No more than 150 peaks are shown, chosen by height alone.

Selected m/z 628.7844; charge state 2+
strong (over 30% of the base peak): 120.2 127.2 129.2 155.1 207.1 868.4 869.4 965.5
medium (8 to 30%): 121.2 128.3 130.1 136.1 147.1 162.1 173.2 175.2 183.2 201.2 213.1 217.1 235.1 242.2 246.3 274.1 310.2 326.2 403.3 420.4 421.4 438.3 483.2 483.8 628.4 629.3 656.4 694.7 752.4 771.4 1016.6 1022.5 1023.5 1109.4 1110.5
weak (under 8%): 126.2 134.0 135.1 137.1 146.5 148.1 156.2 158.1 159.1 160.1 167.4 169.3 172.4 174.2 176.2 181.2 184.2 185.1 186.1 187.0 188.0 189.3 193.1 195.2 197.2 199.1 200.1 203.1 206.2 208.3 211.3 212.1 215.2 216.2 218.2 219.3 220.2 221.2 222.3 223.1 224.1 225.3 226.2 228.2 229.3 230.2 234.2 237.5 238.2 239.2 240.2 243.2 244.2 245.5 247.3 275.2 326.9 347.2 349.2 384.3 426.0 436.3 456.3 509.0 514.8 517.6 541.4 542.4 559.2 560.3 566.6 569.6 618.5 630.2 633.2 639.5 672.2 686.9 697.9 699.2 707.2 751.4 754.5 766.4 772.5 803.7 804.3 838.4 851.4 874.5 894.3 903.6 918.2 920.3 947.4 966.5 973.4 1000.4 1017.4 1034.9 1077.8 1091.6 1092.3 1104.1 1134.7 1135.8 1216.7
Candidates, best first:
1. FSGPPDSMQYK [secure]
Mods: none
Elemental formula: C56H81N13O18S
Monoisotopic mass: 1255.5543 Da
Intensity explained: 39%
Observed mass: 1255.554 Da
Ions assigned:
* 129.2 = y1-H2O
* 136.1 = imm(Y)
* 147.1 = y1
* 207.1 = a2
* 217.1 = b2-H2O
* 235.1 = b2
* 274.1 = b3-H2O
* 310.2 = y2
* 420.4 = y3-H2O
* 438.3 = y3
* 483.2 = y8^2+
* 656.4 = y5
* 771.4 = y6
* 772.5 = y6 13C
* 851.4 = y7-NH3
* 868.4 = y7
* 869.4 = y7 13C
* 965.5 = y8
* 966.5 = y8 13C
* 1022.5 = y9
* 1023.5 = y9 13C
* 1110.5 = b10

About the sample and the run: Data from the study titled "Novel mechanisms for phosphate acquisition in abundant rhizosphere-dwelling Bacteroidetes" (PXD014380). Organism of origin: Flavobacterium sp. 316. Cultures in Minimal A medium (glucose) with 1.4 mM or 50 µM KH2PO4, harvested mid-exponential (~18 h); tryptic peptides, nanoLC reversed phase C18 (PepMap), Orbitrap Fusion, HCD with ion trap MS2, label-free quantification (MaxQuant). Sample details: strain: DSM2064 (UW101); treatment: phosphate replete; dose: 1.4 mM KH2PO4; medium: Minimal A medium with glucose. enzyme=trypsin. Which instrument? Orbitrap Fusion ETD. Fragment masses are of low resolution, good to about 0.5 m/z.